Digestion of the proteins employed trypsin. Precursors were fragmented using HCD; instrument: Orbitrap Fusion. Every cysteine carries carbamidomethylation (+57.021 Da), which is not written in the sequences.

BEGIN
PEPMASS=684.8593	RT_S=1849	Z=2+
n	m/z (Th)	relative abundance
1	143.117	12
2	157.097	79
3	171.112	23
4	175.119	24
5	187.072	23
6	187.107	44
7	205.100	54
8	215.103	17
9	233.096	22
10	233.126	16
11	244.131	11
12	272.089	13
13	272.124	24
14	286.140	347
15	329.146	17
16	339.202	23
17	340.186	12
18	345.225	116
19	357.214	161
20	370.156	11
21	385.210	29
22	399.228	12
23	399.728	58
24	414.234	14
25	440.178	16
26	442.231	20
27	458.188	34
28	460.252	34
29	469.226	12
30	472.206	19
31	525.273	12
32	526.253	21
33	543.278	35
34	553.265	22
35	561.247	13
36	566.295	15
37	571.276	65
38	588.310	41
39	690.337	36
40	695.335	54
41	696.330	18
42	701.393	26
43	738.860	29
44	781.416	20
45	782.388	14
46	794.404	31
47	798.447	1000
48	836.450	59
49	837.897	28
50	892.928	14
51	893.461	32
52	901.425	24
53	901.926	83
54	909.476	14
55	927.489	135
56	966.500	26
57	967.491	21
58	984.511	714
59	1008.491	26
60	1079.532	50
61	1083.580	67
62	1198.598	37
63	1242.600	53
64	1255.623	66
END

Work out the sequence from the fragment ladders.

Precursor neutral mass is 1367.704 Da (m/z 684.8593, charge state 2+).

y ions read from the C-terminal end; the starting point is water plus a proton (19.018):
y1 175.119: +156.101 = R
y3 345.225: +170.106 = a gap that may be A + V, or G + L/I (this step gives no order)
y4 460.252: +115.027 = D
y5 588.310: +128.058 = Q
y6 701.393: +113.083 = L/I
y7 798.447: +97.054 = P
y8 927.489: +129.042 = E
y9 984.511: +57.022 = G
y10 1083.580: +99.069 = V
y11 1198.598: +115.018 = D
y12 1255.623: +57.025 = G
MH+ exceeds the last y ion by 113.09, corresponding to L/I

b ladder as read from the N-terminus, with a proton (1.007) as the base:
b2 171.112: +170.105 = a gap that may be A + V, or G + L/I (this step gives no order)
b3 286.140: +115.028 = D
b4 385.210: +99.070 = V
b5 442.231: +57.021 = G
b6 571.276: +129.045 = E
b8 781.416: +210.140 = a gap that may be L/I + P (this step gives no order)
b9 909.476: +128.060 = Q

These singly charged ions give only part of the sequence: LGDVGEPLQD[170.106]R. L is written for L/I.

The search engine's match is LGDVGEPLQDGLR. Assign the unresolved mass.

170.106 Da is GL, whose residues add up to 170.106.
Its calculated mass is 1367.704 Da, and the precursor gives 1367.704.

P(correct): 0.99
Ions assigned:
143.117,a2
157.097,int VG
171.112,b2
175.119,y1
187.072,int GE
187.107,int DV-CO
215.103,int DV
272.124,int GDV
286.140,b3
329.146,int GDVG
339.202,int PLQ
340.186,int EPL
345.225,y3
357.214,a4
385.210,b4
399.728,y7^2
414.234,a5
442.231,b5
460.252,y4
543.278,a6
553.265,b6-H2O
571.276,b6
588.310,y5
701.393,y6
781.416,b8
798.447,y7
909.476,b9
927.489,y8
966.500,y9-H2O
967.491,y9-NH3
984.511,y9
1083.580,y10
1198.598,y11
1255.623,y12